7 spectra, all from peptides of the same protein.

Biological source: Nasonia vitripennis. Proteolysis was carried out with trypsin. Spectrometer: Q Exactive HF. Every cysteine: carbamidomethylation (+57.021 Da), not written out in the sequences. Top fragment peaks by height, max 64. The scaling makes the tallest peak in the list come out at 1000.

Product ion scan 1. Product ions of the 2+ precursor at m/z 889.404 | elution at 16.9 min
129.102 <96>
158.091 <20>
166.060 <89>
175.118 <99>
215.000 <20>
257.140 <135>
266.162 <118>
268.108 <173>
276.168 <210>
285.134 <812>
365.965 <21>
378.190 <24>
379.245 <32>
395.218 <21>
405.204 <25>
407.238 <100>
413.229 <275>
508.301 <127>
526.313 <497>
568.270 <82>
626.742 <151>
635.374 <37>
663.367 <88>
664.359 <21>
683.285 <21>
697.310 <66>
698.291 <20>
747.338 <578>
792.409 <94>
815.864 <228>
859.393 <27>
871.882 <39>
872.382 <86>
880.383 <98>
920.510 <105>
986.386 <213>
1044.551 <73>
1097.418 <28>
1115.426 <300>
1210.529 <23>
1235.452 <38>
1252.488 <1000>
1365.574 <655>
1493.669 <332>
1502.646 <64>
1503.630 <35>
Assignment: FHKIHECEEYETR, high, 99%
Annotation:
175.118  y1
276.168  y2
405.204  y3
568.270  y4
697.310  y5
986.386  y7
1115.426  y8
1252.488  y9
626.742  y9²⁺
1365.574  y10
683.285  y10²⁺
1493.669  y11
747.338  y11²⁺
815.864  y12²⁺
285.134  b2
413.229  b3
526.313  b4
663.367  b5
792.409  b6
1210.529  b9
1502.646  b11
158.091  y1-NH3
1097.418  y8-H2O
1235.452  y9-NH3
395.218  b3-H2O
508.301  b4-H2O
257.140  a2
635.374  a5
880.383  p-H2O²⁺
266.162  HK internal
379.245  HKI internal

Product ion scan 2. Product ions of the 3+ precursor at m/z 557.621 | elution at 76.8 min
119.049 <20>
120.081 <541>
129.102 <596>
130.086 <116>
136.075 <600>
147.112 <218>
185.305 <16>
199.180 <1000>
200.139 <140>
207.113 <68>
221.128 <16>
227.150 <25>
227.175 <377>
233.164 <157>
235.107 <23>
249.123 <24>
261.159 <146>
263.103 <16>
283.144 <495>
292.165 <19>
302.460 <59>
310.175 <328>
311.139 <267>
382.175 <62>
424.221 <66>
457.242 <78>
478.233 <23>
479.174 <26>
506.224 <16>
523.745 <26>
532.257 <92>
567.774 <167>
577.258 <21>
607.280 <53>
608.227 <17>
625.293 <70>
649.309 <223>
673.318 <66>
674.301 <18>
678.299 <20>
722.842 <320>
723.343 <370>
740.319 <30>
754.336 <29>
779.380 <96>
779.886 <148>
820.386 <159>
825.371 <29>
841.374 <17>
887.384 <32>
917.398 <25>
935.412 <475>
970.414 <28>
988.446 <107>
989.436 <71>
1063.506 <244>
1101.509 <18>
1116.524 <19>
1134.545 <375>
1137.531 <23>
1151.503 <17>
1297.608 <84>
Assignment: ILFYAKDFDTFYK, high, 99%
Annotation:
147.112  y1
310.175  y2
457.242  y3
673.318  y5
820.386  y6
935.412  y7
1063.506  y8
532.257  y8²⁺
1134.545  y9
567.774  y9²⁺
1297.608  y10
649.309  y10²⁺
722.842  y11²⁺
779.380  y12²⁺
227.175  b2
129.102  y1-H2O
130.086  y1-NH3
292.165  y2-H2O
917.398  y7-H2O
523.745  y8-NH3²⁺
1116.524  y9-H2O
199.180  a2
200.139  AK internal
207.113  YA-CO internal
221.128  TF-CO internal
233.164  LF-CO internal
235.107  YA internal
249.123  TF internal
261.159  LF internal
263.103  DF internal
283.144  FY-CO internal
311.139  FY internal
382.175  FYA internal
424.221  LFY internal
479.174  DFDT internal
506.224  KDFD internal
120.081  imm(F)
136.075  imm(Y)
723.343  y11²⁺ M+1
779.886  y12²⁺ M+1

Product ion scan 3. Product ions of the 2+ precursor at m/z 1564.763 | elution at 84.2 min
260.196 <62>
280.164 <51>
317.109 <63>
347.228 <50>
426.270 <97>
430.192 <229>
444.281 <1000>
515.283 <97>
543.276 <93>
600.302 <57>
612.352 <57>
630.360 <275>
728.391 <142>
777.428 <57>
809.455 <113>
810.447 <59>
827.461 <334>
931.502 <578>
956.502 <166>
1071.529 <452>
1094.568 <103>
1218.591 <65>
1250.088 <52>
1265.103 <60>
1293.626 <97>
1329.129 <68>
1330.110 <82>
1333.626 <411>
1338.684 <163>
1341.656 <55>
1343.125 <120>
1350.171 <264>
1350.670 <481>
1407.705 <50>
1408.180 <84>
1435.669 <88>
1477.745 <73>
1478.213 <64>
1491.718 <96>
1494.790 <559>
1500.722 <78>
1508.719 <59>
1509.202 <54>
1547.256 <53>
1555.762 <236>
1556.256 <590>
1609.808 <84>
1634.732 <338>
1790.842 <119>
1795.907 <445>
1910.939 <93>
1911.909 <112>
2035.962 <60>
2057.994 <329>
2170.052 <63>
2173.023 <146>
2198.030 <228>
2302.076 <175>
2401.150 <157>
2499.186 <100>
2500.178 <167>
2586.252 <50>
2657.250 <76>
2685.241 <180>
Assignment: LSNDLGKVEDFDWDRPFYPGFWPSLK, high, 99%
Annotation:
260.196  y2
347.228  y3
444.281  y4
630.360  y5
777.428  y6
931.502  y8
1094.568  y9
1338.684  y11
1494.790  y12
1609.808  y13
1795.907  y14
1910.939  y15
2057.994  y16
2173.023  y17
2302.076  y18
2401.150  y19
1265.103  y20²⁺
2586.252  y21
1293.626  y21²⁺
1350.171  y22²⁺
430.192  b4
543.276  b5
600.302  b6
728.391  b7
827.461  b8
956.502  b9
1071.529  b10
1218.591  b11
1333.626  b12
1634.732  b14
1790.842  b15
2198.030  b18
2499.186  b21
1250.088  b21²⁺
2685.241  b22
1343.125  b22²⁺
1491.718  b25²⁺
426.270  y4-H2O
612.352  y5-H2O
1477.745  y12-NH3
1341.656  y22-NH3²⁺
809.455  b8-H2O
810.447  b8-NH3
515.283  a5
2657.250  a22
1555.762  p-H2O²⁺
1556.256  p-NH3²⁺
317.109  SND internal
1350.670  y22²⁺ M+1
2500.178  b21 M+1

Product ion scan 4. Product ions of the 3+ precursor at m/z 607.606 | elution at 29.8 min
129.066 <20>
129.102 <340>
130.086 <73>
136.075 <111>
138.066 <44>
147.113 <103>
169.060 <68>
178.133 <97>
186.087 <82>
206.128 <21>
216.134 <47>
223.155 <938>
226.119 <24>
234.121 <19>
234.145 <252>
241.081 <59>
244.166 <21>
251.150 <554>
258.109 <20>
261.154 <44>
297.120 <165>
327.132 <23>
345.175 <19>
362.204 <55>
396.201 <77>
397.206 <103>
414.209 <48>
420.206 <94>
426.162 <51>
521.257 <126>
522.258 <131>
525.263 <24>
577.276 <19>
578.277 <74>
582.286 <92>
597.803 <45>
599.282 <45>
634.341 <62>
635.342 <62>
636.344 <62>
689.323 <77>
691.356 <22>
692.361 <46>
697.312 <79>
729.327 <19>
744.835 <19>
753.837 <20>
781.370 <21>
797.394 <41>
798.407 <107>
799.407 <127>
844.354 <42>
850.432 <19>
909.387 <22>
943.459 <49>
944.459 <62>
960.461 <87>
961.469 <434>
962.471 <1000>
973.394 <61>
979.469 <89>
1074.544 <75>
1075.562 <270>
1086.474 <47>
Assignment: EGQEYKIEM(+15.99)DGYTNK, high, 99%
Annotation:
147.113  y1
261.154  y2
362.204  y3
525.263  y4
582.286  y5
697.312  y6
844.354  y7
973.394  y8
1086.474  y9
689.323  y11²⁺
753.837  y12²⁺
129.102  y1-H2O
130.086  y1-NH3
345.175  y3-NH3
909.387  y8-CH4SO
599.282  y10-NH3²⁺
744.835  y12-H2O²⁺
169.060  b2-H2O
297.120  b3-H2O
426.162  b4-H2O
136.075  imm(Y)

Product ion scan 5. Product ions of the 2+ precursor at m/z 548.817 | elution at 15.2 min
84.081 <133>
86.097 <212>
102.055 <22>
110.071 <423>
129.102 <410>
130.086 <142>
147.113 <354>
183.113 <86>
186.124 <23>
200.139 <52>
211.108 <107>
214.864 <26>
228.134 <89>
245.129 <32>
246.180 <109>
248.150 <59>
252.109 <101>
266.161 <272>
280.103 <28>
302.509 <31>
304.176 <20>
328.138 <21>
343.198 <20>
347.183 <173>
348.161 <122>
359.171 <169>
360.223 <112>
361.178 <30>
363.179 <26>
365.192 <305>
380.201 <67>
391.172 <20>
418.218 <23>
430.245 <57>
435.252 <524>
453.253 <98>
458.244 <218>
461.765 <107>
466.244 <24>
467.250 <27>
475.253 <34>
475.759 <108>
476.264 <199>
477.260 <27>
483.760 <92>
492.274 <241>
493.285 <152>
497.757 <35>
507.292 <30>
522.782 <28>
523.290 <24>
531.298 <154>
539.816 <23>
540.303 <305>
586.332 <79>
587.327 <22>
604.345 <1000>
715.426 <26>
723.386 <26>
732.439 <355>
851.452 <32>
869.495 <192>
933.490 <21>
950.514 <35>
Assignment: LNHKPFNVK, high, 99%
Annotation:
147.113  y1
246.180  y2
360.223  y3
507.292  y4
604.345  y5
732.439  y6
869.495  y7
435.252  y7²⁺
492.274  y8²⁺
228.134  b2
365.192  b3
493.285  b4
851.452  b7
950.514  b8
475.759  b8²⁺
129.102  y1-H2O
130.086  y1-NH3
343.198  y3-NH3
483.760  y8-NH3²⁺
211.108  b2-NH3
347.183  b3-H2O
348.161  b3-NH3
476.264  b4-NH3
933.490  b8-NH3
467.250  b8-NH3²⁺
200.139  a2
540.303  p-NH3²⁺
245.129  PF internal
252.109  NH internal
266.161  HK internal
359.171  PFN internal
380.201  NHK internal
84.081  imm(K-NH3)
86.097  imm(L/I)
110.071  imm(H)

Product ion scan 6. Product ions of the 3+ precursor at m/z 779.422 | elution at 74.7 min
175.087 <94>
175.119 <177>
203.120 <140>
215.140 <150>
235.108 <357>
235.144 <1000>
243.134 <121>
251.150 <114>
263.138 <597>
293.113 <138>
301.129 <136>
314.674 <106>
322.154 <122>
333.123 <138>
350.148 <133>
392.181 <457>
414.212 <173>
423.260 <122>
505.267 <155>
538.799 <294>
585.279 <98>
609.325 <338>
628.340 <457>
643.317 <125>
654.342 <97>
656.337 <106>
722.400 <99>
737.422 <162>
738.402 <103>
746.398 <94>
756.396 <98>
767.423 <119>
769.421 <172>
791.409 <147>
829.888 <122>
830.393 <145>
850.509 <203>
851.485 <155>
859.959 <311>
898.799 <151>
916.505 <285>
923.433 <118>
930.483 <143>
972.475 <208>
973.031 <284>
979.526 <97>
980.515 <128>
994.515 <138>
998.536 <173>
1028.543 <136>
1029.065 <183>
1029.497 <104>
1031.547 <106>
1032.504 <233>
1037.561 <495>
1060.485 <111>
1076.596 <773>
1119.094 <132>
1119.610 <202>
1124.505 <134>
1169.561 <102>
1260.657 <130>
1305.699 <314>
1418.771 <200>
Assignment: VYEILYHLTQPEIKADLYK, high, 99%
Annotation:
423.260  y3
609.325  y5
737.422  y6
850.509  y7
1076.596  y9
538.799  y9²⁺
1305.699  y11
1418.771  y12
859.959  y14²⁺
916.505  y15²⁺
973.031  y16²⁺
1037.561  y17²⁺
1119.094  y18²⁺
746.398  y18³⁺
263.138  b2
392.181  b3
505.267  b4
1031.547  b8
1260.657  b10
769.421  y13-H2O²⁺
1028.543  y17-H2O²⁺
1029.065  y17-NH3²⁺
791.409  b13-H2O²⁺
235.144  a2
215.140  LT internal
243.134  EI internal
251.150  HL internal
293.113  YE internal
301.129  YH internal
414.212  LYH internal
654.342  PEIKAD internal

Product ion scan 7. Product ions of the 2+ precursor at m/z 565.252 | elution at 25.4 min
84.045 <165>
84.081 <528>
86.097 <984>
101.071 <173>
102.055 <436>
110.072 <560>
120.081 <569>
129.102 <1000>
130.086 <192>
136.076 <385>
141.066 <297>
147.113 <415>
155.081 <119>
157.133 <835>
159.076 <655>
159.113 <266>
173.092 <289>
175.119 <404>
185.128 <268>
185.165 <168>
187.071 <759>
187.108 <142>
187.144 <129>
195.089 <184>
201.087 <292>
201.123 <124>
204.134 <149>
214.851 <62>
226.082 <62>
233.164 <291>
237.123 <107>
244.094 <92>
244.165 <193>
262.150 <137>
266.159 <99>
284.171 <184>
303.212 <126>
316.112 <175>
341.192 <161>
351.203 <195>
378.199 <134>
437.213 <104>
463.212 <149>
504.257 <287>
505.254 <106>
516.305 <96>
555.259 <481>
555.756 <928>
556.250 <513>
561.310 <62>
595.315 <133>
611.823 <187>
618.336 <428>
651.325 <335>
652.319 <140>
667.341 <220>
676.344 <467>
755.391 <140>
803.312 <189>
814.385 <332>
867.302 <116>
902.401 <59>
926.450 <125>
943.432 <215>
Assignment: GEEYFYGHK, high, 99%
Annotation:
147.113  y1
284.171  y2
341.192  y3
504.257  y4
651.325  y5
814.385  y6
943.432  y7
187.071  b2
316.112  b3
129.102  y1-H2O
130.086  y1-NH3
266.159  y2-H2O
463.212  y7-H2O²⁺
159.076  a2
556.250  p-H2O²⁺
84.045  imm(E-H2O)
84.081  imm(K-NH3)
102.055  imm(E)
110.072  imm(H)
120.081  imm(F)
136.076  imm(Y)

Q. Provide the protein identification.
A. Uncharacterized protein (100118565, A0A7M6UW47).

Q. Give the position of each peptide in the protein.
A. VYEILYHLTQPEIKADLYK (42-60), EGQEYKIEMDGYTNK (61-75), ILFYAKDFDTFYK (113-125), GEEYFYGHK (256-264), LSNDLGKVEDFDWDRPFYPGFWPSLK (275-300), FHKIHECEEYETR (321-333), LNHKPFNVK (494-502).

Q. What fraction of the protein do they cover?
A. Coverage: 104 of 683 residues, 15%.